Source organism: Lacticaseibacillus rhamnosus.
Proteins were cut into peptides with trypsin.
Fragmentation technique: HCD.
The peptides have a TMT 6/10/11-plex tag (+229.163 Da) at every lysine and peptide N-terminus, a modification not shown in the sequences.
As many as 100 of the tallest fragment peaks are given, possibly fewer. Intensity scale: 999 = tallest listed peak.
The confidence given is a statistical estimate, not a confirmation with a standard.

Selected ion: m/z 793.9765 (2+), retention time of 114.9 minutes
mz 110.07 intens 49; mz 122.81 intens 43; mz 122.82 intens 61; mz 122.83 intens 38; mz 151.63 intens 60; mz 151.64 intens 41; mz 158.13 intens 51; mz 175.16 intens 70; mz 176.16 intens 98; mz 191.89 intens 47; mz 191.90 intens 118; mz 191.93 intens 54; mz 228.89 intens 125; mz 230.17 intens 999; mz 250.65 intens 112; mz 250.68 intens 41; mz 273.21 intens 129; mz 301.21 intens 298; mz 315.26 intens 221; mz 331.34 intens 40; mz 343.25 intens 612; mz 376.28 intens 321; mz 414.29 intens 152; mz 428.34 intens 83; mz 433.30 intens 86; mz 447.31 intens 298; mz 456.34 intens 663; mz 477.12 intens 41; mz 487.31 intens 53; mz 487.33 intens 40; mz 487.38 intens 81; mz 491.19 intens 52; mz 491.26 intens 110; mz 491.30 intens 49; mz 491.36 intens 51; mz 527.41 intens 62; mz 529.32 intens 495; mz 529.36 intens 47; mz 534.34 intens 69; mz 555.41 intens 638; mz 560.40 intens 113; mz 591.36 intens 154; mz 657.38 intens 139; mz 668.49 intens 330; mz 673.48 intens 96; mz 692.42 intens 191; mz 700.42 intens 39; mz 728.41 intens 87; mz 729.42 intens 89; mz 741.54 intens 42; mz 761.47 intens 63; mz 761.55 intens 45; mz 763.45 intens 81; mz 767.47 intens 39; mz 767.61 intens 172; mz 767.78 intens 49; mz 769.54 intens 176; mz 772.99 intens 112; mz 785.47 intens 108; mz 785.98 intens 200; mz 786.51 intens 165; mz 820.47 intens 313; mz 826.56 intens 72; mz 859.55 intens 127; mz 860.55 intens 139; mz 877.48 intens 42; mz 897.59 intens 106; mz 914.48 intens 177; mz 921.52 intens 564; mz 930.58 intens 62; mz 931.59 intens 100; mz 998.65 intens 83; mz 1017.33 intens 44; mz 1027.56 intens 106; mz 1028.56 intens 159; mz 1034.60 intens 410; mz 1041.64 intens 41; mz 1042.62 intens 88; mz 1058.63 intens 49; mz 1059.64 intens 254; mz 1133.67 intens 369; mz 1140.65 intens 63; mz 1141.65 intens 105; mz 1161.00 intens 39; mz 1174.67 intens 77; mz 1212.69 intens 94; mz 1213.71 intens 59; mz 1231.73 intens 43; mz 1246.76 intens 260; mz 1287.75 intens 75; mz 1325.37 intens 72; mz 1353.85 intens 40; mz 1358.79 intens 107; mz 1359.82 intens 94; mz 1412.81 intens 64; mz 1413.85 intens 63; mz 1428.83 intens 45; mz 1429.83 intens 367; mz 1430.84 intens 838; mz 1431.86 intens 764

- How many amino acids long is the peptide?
  A total of 11 residues.

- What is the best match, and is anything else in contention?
  ALDQAGELLAK
Certainty: confident

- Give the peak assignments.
  intact tag at 230.17, b3 at 529.32, y1 at 376.28, b1 at 301.21, y2 at 447.31, prec-NH3²⁺ iso1 at 785.98, b7 at 914.48, b2 at 414.29, b4 at 657.38, y6 iso1 at 860.55, a1 at 273.21, y6 at 859.55, y3 at 560.40, prec-NH3²⁺ at 785.47, b8 at 1027.56, y4 at 673.48, b5 at 728.41, b9 at 1140.65, y7 at 930.58, y8 at 1058.63, a5 at 700.42

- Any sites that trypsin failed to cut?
  Zero.